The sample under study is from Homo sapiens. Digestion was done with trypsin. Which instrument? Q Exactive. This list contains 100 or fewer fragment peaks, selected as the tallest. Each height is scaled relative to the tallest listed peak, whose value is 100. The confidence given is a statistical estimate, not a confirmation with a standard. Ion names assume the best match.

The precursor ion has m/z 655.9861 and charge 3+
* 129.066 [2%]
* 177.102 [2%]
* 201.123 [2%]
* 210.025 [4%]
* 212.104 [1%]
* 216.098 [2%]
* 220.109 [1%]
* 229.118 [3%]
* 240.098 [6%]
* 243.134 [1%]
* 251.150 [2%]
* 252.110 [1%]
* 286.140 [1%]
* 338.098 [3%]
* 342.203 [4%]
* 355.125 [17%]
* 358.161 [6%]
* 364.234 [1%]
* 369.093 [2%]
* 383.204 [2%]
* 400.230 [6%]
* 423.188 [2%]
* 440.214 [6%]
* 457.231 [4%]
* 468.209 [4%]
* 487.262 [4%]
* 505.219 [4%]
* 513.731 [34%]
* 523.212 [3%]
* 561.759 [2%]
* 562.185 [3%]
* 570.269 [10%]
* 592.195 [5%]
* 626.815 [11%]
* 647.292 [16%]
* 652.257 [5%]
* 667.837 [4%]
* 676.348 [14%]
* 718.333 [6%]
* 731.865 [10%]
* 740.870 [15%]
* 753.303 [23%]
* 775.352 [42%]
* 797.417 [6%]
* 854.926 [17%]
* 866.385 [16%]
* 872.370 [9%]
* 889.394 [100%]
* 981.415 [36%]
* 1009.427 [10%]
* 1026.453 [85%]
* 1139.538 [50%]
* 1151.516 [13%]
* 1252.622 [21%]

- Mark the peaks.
  - 400.230: y(4)
- 487.262: y(5)
- 647.292: y(6)
- 718.333: y(7)
- 775.352: y(8)
- 889.394: y(9)
- 1026.453: y(10)
- 513.731: y(10)++
- 1139.538: y(11)
- 570.269: y(11)++
- 1252.622: y(12)
- 626.815: y(12)++
- 676.348: y(13)++
- 740.870: y(14)++
- 797.417: y(15)++
- 854.926: y(16)++
- 383.204: y(4)-NH3
- 872.370: y(9)-NH3
- 1009.427: y(10)-NH3
- 505.219: y(10)-NH3++
- 561.759: y(11)-NH3++
- 667.837: y(13)-NH3++
- 731.865: y(14)-H2O++
- 240.098: b(2)-H2O
- 355.125: b(3)-H2O
- 468.209: b(4)-H2O
- 129.066: int. GA
- 201.123: int. DL-CO
- 229.118: int. DL
- 243.134: int. LE
- 251.150: int. LH
- 252.110: int. HN
- 342.203: int. LEV
- 358.161: int. DLE
- 364.234: int. ILH
- 457.231: int. DLEV

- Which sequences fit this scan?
  EQDLEVILHNGAC[Carbamidomethyl]SPGAR
How sure: secure, 99%

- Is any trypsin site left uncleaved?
  No.

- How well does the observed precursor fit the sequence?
  Calc. m/z 655.9864, error -0.5 ppm.

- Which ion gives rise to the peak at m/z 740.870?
  The signal at m/z 740.870 is annotated y(14)++: the last 14 residues (EVILHNGACSPGAR), charge 2+.